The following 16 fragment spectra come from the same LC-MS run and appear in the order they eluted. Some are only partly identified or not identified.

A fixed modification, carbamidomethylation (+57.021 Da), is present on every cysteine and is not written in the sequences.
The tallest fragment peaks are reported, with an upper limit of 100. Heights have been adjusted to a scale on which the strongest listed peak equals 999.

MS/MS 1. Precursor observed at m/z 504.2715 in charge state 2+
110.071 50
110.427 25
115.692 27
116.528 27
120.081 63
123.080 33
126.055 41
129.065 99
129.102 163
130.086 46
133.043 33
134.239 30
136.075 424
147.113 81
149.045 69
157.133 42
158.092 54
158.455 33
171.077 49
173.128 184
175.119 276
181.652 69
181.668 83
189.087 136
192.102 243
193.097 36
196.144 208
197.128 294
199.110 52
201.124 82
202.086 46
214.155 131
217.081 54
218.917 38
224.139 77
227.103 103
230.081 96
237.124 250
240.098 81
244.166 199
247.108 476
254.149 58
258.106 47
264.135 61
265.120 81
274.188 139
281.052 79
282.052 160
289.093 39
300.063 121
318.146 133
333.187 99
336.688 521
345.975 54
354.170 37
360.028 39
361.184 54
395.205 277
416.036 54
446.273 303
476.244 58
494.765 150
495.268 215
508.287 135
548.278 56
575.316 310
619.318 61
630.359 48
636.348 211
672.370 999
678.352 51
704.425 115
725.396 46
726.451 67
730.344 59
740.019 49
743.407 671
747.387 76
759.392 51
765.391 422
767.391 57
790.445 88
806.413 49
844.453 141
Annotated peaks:
ion	m/z
y1	175.119
y3	395.205
y4	508.287
y5	636.348
y6	765.391
y1-NH3	158.092
y5-NH3	619.318
y6-H2O	747.387
b2-H2O	224.139
b3-NH3	354.170
a2	214.155
p-H2O^2+	494.765
immonium Y	136.075
p-H2O^2+ iso1	495.268
Leading candidate: QIEQLGYR via the M+1 peak
Confidence: 99%

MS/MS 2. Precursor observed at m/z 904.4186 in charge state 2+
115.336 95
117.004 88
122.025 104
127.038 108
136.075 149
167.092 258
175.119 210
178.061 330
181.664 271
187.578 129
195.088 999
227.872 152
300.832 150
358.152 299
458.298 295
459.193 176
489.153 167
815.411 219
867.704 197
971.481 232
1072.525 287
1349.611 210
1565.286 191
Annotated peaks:
ion	m/z
y1	175.119
y9	971.481
y10	1072.525
b2	195.088
b3	358.152
a2	167.092
immonium Y	136.075
Leading candidate: GHYTFETYTTTTTGAR via the M+1 peak
Confidence: 90%

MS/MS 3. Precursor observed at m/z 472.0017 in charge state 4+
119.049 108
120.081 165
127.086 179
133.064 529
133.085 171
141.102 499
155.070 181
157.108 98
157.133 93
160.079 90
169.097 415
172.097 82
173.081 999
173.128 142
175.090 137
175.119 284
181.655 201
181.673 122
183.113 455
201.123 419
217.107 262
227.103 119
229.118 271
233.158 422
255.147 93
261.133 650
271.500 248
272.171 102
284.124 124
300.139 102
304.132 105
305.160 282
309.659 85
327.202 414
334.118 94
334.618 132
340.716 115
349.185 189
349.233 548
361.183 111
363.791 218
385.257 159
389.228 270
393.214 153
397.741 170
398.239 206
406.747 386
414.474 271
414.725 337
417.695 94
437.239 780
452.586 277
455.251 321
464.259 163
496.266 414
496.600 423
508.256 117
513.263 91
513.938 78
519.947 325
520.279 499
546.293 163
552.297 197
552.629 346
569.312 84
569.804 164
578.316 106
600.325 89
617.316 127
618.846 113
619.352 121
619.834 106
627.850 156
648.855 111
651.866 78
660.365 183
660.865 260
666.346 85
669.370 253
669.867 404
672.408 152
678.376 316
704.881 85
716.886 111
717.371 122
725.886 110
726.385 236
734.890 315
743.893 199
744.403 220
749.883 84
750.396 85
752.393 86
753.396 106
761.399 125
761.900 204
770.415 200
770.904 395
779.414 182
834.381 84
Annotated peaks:
ion	m/z
y1	175.119
y3	385.257
y5^2+	349.233
y5^3+	233.158
y6^2+	406.747
y6^3+	271.500
y7^2+	464.259
y9^2+	578.316
y10^2+	627.850
y11^2+	678.376
y11^3+	452.586
y12^2+	743.893
y12^3+	496.266
y13^2+	779.414
y13^3+	519.947
y14^3+	552.297
y14^4+	414.474
b2	229.118
y1-H2O	157.108
y5-NH3^2+	340.716
y6-H2O^2+	397.741
y7-H2O^2+	455.251
y8-NH3^2+	513.263
y9-H2O^2+	569.312
y9-NH3^2+	569.804
y10-H2O^2+	618.846
y11-H2O^2+	669.370
y11-NH3^2+	669.867
y12-H2O^2+	734.890
y13-H2O^2+	770.415
y13-NH3^2+	770.904
a2	201.123
internal DPA	284.124
internal PAM	300.139
internal AMT	304.132
y6-H2O^2+ iso1	398.239
y14^4+ iso1	414.725
y12^3+ iso1	496.600
y13^3+ iso1	520.279
y14^3+ iso1	552.629
y10-H2O^2+ iso1	619.352
Leading candidate: LDPAMTVLDDDRRPLR via the M+2 peak
Confidence: 99%

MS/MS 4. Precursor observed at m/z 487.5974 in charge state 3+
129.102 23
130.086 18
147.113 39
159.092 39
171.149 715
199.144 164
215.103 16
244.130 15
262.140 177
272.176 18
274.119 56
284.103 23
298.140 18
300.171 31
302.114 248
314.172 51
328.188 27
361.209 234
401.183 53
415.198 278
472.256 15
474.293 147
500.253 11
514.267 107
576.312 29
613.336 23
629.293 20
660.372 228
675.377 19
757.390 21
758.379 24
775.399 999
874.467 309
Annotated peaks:
ion	m/z
y5	576.312
y6	675.377
y4-NH3	472.256
Leading candidate: ATVGDEIVVSVTNR via the M+1 peak
Confidence: 60%

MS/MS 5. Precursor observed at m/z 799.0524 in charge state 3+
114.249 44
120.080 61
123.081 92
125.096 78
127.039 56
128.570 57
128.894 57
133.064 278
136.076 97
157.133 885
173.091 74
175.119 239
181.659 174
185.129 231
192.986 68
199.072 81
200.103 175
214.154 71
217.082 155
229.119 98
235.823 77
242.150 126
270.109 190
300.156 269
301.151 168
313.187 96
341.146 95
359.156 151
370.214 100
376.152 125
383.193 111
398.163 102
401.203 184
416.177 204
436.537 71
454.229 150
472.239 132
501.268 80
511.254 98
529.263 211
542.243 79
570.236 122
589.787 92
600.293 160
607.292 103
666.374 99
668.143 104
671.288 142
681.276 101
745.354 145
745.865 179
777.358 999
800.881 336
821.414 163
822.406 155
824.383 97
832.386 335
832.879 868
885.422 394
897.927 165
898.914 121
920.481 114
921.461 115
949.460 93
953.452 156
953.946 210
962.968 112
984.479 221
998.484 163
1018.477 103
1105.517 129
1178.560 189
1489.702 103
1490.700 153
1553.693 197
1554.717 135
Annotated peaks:
ion	m/z
y1	175.119
y5	671.288
y7	885.422
y8	984.479
y10	1178.560
y10^2+	589.787
y13	1553.693
y13^2+	777.358
y15^2+	897.927
y19^2+	1105.517
b2	185.129
b3	300.156
b4	401.203
b5	472.239
b6	600.293
y7-CH4SO	821.414
y13-CH4SO	1489.702
y13-CH4SO^2+	745.354
y14-H2O^2+	832.386
y14-NH3^2+	832.879
y16-NH3^2+	953.452
b4-H2O	383.193
b5-H2O	454.229
b9-H2O	920.481
b9-NH3	921.461
a2	157.133
internal TA	173.091
internal DT-H2O	199.072
internal AQ	200.103
internal QI-CO	214.154
internal DT	217.082
internal ID	229.119
internal QI	242.150
internal TAQ	301.151
internal AQI	313.187
internal PYD	376.152
internal DTAQ	416.177
immonium Y	136.076
y16-NH3^2+ iso1	953.946
y13-CH4SO iso1	1490.700
Leading candidate: AIDTAQIQPYDGHVTLYM[Oxidation]ADR via the M+1 peak
Confidence: 99%

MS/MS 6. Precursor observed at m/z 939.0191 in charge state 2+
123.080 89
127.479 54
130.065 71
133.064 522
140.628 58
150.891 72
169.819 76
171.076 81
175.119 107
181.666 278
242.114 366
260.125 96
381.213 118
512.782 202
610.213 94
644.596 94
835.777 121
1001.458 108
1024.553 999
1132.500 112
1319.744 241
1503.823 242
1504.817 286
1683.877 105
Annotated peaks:
ion	m/z
y1	175.119
y10	1024.553
y10^2+	512.782
y13	1319.744
y15	1503.823
b3	260.125
b2-H2O	171.076
b3-H2O	242.114
internal PSPV	381.213
y15 iso1	1504.817
Leading candidate: STALPSPVVPPQANASALR via the M+1 peak
Confidence: 90%

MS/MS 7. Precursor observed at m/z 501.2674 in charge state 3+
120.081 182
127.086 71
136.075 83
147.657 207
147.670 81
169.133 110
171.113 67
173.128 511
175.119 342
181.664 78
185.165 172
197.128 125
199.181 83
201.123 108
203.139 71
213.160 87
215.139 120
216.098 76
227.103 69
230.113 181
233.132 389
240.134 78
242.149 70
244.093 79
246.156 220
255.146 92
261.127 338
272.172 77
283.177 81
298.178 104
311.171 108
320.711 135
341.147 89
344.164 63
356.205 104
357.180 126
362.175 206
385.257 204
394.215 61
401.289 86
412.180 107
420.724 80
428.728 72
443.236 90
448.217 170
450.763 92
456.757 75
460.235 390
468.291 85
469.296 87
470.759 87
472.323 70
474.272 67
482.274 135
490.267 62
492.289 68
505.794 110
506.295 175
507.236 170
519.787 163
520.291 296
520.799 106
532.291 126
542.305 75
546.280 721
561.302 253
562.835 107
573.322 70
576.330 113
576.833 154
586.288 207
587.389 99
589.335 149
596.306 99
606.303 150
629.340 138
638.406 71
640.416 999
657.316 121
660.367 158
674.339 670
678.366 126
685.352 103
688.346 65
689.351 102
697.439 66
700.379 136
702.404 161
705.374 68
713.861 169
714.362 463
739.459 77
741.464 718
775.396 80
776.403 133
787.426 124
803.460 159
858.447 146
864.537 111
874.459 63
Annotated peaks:
ion	m/z
y1	175.119
y5	507.236
y6	606.303
y7	705.374
y8	776.403
b2	201.123
b3	298.178
y5-CH4SO	443.236
y6-CH4SO	542.305
y7-NH3	688.346
a2	173.128
y7-NH3 iso1	689.351
Leading candidate: SIPENAIAVVGM[Oxidation]AGR via the M+1 peak
Confidence: 80%

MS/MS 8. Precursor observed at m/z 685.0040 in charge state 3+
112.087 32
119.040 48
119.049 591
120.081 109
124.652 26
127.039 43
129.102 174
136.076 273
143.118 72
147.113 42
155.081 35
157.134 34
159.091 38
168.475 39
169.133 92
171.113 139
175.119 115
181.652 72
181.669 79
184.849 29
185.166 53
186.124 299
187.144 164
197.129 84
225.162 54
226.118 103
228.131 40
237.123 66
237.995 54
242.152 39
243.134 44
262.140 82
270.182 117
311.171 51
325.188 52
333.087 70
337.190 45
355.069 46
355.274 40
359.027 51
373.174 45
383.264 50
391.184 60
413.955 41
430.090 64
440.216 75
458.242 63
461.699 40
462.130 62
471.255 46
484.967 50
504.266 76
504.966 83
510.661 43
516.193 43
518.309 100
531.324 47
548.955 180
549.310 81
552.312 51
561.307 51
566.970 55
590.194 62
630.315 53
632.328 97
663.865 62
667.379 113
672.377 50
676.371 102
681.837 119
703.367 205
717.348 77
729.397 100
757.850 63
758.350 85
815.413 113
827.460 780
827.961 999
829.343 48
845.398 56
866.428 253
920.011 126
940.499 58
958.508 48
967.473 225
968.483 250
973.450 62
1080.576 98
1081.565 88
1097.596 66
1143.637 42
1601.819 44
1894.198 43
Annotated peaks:
ion	m/z
y1	147.113
y2	262.140
y3	391.184
y4	504.266
y5	632.328
y6	703.367
y7	866.428
y8	967.473
b2	171.113
b3	270.182
b4	383.264
y1-H2O	129.102
y3-H2O	373.174
a2	143.118
a4	355.274
immonium Y	136.076
y8 iso1	968.483
Leading candidate: VAVICGDEQLTYAQLEDK via the M+1 peak
Confidence: 99%

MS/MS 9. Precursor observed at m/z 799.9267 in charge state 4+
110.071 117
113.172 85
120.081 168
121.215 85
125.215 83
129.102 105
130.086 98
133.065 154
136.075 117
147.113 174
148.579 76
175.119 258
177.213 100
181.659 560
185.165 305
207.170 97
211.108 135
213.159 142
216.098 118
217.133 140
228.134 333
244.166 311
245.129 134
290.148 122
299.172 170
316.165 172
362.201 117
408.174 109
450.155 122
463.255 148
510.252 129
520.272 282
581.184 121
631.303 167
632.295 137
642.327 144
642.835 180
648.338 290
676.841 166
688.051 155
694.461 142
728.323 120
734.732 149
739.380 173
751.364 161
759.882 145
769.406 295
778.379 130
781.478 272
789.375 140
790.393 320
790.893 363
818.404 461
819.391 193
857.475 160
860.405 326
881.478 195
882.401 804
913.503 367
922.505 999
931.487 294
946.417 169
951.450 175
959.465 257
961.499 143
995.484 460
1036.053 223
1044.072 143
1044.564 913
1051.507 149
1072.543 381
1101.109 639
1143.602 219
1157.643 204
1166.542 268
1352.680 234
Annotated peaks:
ion	m/z
y1	147.113
y3	362.201
y4	463.255
y5	520.272
y6	648.338
y8	882.401
y9	995.484
y12	1352.680
y12^2+	676.841
b2	228.134
b3	299.172
b8	881.478
b17^2+	922.505
b19^2+	1044.564
b20^2+	1101.109
b21^2+	1157.643
y1-H2O	129.102
y1-NH3	130.086
y6-NH3	631.303
y8-CH4SO	818.404
y9-CH4SO	931.487
b2-NH3	211.108
b17-H2O^2+	913.503
b19-NH3^2+	1036.053
internal SQ	216.098
internal PF-CO	217.133
internal PF	245.129
immonium H	110.071
immonium F	120.081
Leading candidate: VQAITRPDGKPIEHTSIPFLISM[Oxidation]QGTSQK via the M+1 peak
Confidence: 90%

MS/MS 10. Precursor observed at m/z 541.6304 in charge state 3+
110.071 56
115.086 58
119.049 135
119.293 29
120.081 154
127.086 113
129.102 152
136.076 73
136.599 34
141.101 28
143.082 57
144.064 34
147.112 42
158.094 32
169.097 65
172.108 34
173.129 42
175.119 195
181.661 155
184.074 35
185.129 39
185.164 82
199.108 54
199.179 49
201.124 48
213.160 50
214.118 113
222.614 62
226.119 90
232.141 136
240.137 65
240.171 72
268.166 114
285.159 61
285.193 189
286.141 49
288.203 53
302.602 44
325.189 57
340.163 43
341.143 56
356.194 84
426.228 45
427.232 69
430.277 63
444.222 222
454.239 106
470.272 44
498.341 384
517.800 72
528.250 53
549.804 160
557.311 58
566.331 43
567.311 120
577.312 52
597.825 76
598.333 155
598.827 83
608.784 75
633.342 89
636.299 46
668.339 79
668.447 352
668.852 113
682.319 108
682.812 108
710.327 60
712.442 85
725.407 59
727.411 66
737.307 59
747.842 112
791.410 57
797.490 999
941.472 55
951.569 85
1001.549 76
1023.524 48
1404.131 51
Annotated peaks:
ion	m/z
y1	175.119
y2	288.203
y4	430.277
y5	577.312
y7	791.410
y9	1001.549
y10^2+	549.804
y11^2+	598.333
b2	143.082
b3	214.118
b4	285.159
b5	356.194
b6	427.232
y1-NH3	158.094
y7-CH4SO	727.411
y11-CH4SO^2+	566.331
a2	115.086
Leading candidate: AAAAAAPPPLDVM[Oxidation]AALR via the M+1 peak
Confidence: 99%

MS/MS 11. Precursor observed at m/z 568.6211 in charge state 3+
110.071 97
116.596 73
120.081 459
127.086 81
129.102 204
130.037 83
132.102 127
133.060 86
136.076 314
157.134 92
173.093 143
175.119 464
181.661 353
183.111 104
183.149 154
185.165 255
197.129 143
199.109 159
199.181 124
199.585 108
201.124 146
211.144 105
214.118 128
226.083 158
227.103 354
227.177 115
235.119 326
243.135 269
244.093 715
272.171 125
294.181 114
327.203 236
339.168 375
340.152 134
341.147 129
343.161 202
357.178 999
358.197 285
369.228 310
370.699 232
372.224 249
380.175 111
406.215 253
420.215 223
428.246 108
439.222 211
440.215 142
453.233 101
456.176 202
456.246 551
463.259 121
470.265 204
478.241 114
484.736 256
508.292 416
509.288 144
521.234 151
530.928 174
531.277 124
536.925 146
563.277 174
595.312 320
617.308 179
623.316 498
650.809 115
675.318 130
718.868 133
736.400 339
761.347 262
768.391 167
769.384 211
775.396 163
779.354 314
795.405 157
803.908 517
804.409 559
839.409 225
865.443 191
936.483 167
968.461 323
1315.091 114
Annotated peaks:
ion	m/z
y1	175.119
y4	508.292
y5	623.316
y6	736.400
y7	865.443
y8	936.483
y13^2+	775.396
y14^2+	803.908
b7	768.391
b8	839.409
b8^2+	420.215
b9	968.461
b9^2+	484.736
y14-NH3^2+	795.405
b4-H2O^2+	227.103
a2	127.086
immonium F	120.081
y14^2+ iso1	804.409
Leading candidate: PGCRPSLAELDSFVR
Confidence: 99%

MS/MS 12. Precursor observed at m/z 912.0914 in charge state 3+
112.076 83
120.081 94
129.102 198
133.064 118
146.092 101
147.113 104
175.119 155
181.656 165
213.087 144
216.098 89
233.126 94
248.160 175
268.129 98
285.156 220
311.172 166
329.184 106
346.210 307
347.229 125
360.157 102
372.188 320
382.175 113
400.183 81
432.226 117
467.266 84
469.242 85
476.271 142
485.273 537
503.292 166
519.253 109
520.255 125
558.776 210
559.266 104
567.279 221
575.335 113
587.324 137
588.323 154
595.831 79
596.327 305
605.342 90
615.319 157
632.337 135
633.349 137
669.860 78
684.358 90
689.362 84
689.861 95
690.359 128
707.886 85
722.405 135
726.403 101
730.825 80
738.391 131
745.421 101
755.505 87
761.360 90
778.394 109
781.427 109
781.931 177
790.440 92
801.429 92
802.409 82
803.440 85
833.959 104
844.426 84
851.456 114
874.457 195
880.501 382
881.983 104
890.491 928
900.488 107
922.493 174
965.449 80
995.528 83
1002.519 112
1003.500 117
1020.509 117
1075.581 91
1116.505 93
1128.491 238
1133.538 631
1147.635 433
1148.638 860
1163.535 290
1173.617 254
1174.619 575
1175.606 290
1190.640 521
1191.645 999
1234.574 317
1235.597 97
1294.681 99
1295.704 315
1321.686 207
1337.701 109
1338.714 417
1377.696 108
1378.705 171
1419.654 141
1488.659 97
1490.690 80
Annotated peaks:
ion	m/z
y1	175.119
y4	432.226
y9	965.449
y11	1133.538
y11^2+	567.279
b9	1128.491
y11-NH3	1116.505
y14-H2O	1490.690
b6-H2O^2+	360.157
immonium F	120.081
Leading candidate: TSYNDRDYLPDFIPANQGYAAADR via the M+1 peak
Confidence: 35%

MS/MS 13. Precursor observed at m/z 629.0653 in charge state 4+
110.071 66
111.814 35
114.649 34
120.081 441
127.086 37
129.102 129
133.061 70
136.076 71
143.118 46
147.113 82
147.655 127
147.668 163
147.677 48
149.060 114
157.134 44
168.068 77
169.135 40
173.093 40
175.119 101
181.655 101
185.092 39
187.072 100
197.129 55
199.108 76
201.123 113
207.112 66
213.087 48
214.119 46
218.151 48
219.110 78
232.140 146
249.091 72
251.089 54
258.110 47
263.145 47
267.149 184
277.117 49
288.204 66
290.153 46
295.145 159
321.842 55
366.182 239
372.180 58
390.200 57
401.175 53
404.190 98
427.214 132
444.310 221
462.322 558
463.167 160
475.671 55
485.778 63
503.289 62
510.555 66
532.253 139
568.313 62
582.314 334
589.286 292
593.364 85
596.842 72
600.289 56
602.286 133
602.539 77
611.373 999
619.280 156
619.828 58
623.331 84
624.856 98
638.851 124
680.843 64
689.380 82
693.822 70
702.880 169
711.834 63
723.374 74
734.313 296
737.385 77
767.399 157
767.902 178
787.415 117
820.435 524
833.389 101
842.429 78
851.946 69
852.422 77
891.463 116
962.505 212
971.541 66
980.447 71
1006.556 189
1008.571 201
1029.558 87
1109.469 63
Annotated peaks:
ion	m/z
y1	175.119
y2	232.140
y4	404.190
y6	532.253
y7	619.280
y8	734.313
y9	833.389
y10	980.447
y11	1109.469
b12^2+	582.314
b13^2+	638.851
b14^2+	702.880
b15^2+	767.399
y6-NH3^2+	258.110
immonium H	110.071
immonium F	120.081
b15^2+ iso1	767.902
Leading candidate: DKGVALAHVSGQIQEFVDSGAGN[Deamidated]GR
Confidence: 90%

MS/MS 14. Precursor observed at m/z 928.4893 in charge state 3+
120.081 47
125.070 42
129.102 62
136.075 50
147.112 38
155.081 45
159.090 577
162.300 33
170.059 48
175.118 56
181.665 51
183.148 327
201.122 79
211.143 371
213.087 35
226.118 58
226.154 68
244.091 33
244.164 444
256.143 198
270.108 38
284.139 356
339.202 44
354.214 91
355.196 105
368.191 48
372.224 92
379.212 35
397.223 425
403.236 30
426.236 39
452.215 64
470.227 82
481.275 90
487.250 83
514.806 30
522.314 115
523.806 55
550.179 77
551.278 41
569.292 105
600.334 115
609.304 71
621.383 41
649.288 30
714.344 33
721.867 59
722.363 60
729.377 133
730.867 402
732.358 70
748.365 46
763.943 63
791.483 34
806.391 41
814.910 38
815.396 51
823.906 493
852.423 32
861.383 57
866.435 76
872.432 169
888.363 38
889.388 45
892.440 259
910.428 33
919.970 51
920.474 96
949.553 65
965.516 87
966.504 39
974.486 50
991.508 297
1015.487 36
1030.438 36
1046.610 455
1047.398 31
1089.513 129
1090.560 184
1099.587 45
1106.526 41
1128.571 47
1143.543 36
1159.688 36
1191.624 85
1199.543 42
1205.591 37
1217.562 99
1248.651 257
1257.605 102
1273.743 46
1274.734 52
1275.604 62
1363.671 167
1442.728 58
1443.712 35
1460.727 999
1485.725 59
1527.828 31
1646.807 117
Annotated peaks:
ion	m/z
y1	175.118
y4	522.314
y5	621.383
y7	791.483
y9	949.553
y10	1046.610
y10^2+	523.806
y11	1159.688
y12	1273.743
y15^2+	763.943
b4	550.179
b7	888.363
b9	1030.438
b10	1143.543
y10-H2O^2+	514.806
immonium W	159.090
Leading candidate: TW[Dioxidation]DDPQIAALNPGVNLPGTAVVPLHR
Confidence: 55%

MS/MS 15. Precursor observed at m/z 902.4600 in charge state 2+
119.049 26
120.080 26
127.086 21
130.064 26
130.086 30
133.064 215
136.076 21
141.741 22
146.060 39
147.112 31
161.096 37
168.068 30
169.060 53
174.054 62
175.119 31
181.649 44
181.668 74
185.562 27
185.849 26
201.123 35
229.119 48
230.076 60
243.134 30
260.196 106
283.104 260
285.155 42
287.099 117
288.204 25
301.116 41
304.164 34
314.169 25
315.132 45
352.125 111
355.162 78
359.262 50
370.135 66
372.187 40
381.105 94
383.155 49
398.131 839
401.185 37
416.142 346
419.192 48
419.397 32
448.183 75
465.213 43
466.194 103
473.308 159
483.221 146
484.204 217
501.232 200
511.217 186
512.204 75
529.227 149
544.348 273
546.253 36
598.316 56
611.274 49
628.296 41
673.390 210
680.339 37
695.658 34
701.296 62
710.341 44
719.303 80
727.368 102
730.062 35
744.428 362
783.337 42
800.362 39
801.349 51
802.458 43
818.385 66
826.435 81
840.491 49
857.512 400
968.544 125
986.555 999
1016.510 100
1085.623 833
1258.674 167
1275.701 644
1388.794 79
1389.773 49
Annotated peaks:
ion	m/z
y1	147.112
y2	260.196
y3	359.262
y4	473.308
y5	544.348
y6	673.390
y7	744.428
y8	857.512
y9	986.555
y10	1085.623
y11	1275.701
y12	1388.794
b3	301.116
b4	416.142
b5	529.227
b6	719.303
y1-NH3	130.086
y8-NH3	840.491
y9-H2O	968.544
y11-NH3	1258.674
b2-H2O	169.060
b3-H2O	283.104
b4-H2O	398.131
b5-H2O	511.217
b5-NH3	512.204
b6-H2O	701.296
b7-H2O	800.362
b7-NH3	801.349
a5	501.232
internal DL-CO	201.123
internal DL	229.119
internal ND	230.076
internal EL	243.134
internal ANV	285.155
internal GND	287.099
internal EAN	315.132
internal DLW[Trp->Kynurenin]	419.192
Leading candidate: EGNDLW[Trp->Kynurenin]VELAEANVLK
Confidence: 90%

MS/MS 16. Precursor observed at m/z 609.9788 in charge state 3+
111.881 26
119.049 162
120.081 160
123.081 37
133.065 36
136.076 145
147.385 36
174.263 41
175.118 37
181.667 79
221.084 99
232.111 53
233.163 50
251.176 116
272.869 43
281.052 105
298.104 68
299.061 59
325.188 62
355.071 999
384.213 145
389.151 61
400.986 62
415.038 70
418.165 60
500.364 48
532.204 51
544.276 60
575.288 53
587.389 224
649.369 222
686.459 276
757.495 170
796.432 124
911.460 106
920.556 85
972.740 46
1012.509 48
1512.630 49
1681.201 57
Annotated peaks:
ion	m/z
y1	175.118
y5	649.369
y5^2+	325.188
y6	796.432
y7	911.460
b3	389.151
a2	232.111
internal PFAID	544.276
immonium F	120.081
immonium Y	136.076
Leading candidate: CVEVPFAIDFPLTYR via the M+1 peak
Confidence: 85%

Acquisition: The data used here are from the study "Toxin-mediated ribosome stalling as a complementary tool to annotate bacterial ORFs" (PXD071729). The sample derives from Mycobacterium tuberculosis H37Rv. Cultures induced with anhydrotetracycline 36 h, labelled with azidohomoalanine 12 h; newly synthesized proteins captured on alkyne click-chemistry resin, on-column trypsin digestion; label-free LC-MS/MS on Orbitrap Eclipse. Cleavage enzyme: trypsin. Which instrument? Orbitrap Eclipse.